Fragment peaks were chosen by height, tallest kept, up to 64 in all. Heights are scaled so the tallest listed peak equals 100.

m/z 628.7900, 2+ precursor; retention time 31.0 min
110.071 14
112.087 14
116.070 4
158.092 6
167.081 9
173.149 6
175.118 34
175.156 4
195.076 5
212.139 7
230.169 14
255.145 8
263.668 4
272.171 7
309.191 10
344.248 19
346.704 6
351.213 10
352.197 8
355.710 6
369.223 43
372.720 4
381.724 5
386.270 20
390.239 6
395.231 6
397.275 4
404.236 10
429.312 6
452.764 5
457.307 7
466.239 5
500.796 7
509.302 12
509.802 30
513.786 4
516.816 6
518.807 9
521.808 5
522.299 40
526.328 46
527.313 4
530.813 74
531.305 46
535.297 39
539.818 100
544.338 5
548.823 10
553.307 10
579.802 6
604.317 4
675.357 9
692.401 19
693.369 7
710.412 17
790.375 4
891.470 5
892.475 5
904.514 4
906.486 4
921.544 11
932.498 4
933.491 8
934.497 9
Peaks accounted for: 175.118 -> y1, 272.171 -> y2, 369.223 -> y3, 386.270 -> b1, 457.307 -> b2, 158.092 -> y1-NH3, 255.145 -> y2-NH3, 351.213 -> y3-H2O, 352.197 -> y3-NH3, 535.297 -> y5-H3PO4, 526.328 -> b3-H3PO4, 790.375 -> b5-H3PO4, 429.312 -> a2, 579.802 -> precursor-H3PO4++, 112.087 -> Imm-R-NH3, 230.169 -> whole tag
Shortlist:
* (+229.16)-RAS(+79.97)PS(+79.97)PPR	firm
Mods: a TMT 6/10/11-plex tag on the N-terminus, phosphorylation on S3 and phosphorylation on S5
Elemental formula: C44[13C]4H84N15[15N]O19P2
Monoisotopic mass: 1255.5678 Da
Mass error: -1.9 ppm
Organism: Homo sapiens
Measured neutral mass: 1255.565 Da
Stretches of unproven order: S3-S5

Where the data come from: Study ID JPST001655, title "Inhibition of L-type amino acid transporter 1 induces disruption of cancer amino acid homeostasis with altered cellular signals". Organism: Homo sapiens. Sample conditions: material: biliary tract cancer cells; strain: KKU-100; time: 15 min; extract: Fe(III)-IMAC phosphopeptide enrichment. enzyme=trypsin. The data come from Q Exactive.